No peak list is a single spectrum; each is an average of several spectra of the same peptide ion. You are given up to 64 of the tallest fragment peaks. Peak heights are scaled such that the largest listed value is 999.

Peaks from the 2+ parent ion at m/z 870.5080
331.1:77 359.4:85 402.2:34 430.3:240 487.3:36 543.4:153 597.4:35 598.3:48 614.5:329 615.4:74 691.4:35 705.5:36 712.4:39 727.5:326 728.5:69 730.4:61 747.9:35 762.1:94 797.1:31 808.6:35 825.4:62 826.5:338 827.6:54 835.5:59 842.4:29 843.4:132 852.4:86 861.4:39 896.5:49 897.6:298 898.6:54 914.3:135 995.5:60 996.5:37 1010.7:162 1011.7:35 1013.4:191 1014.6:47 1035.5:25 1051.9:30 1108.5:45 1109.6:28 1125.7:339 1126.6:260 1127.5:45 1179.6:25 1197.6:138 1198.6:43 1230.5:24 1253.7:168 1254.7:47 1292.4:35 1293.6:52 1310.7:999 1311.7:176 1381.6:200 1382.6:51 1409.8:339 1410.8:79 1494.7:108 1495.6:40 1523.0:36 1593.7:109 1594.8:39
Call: GC(cam)IVGQDLAVLALAIVK
Estimated confidence: secure
Modified residues: carbamidomethylation on C2
Monoisotopic mass: 1739.0015 Da
Share of listed intensity explained: 87%
Protein: Small ribosomal subunit protein eS6B (rps602, Q9C0Z7)
Position in protein: 99-115
Protein's organism: Schizosaccharomyces pombe
Stretches of unproven order: G1-C2, V4-G5, V16-K17
Peak labels:
331.1 77 b3
359.4 85 y3
402.2 34 a4
430.3 240 y4
487.3 36 b5
543.4 153 y5
597.4 35 n/a
598.3 48 b6-NH3
614.5 329 y6
615.4 74 n/a
691.4 35 n/a
705.5 36 y14(2+)
712.4 39 b7-H2O
727.5 326 y7
728.5 69 y7+i
730.4 61 b7
747.9 35 n/a
762.1 94 y15(2+)
797.1 31 n/a
808.6 35 y8-H2O
825.4 62 b8-H2O
826.5 338 y8
827.6 54 y8+i
835.5 59 n/a
842.4 29 n/a
843.4 132 b8
852.4 86 n/a
861.4 39 n/a
896.5 49 b9-H2O
897.6 298 y9
898.6 54 y9+i
914.3 135 b9
995.5 60 b10-H2O
996.5 37 n/a
1010.7 162 y10
1011.7 35 y10+i
1013.4 191 b10
1014.6 47 b10+i
1035.5 25 n/a
1051.9 30 n/a
1108.5 45 b11-H2O
1109.6 28 n/a
1125.7 339 y11
1126.6 260 b11
1127.5 45 b11+i
1179.6 25 b12-H2O
1197.6 138 b12
1198.6 43 b12+i
1230.5 24 n/a
1253.7 168 y12
1254.7 47 y12+i
1292.4 35 n/a
1293.6 52 b13-NH3
1310.7 999 y13 or b13
1311.7 176 n/a
1381.6 200 b14
1382.6 51 b14+i
1409.8 339 y14
1410.8 79 y14+i
1494.7 108 b15
1495.6 40 b15+i
1523.0 36 y15
1593.7 109 n/a
1594.8 39 n/a

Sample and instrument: Origin (species): Schizosaccharomyces pombe. For these spectra the fragmentation method was CID. Fragment tolerance: 0.5 m/z.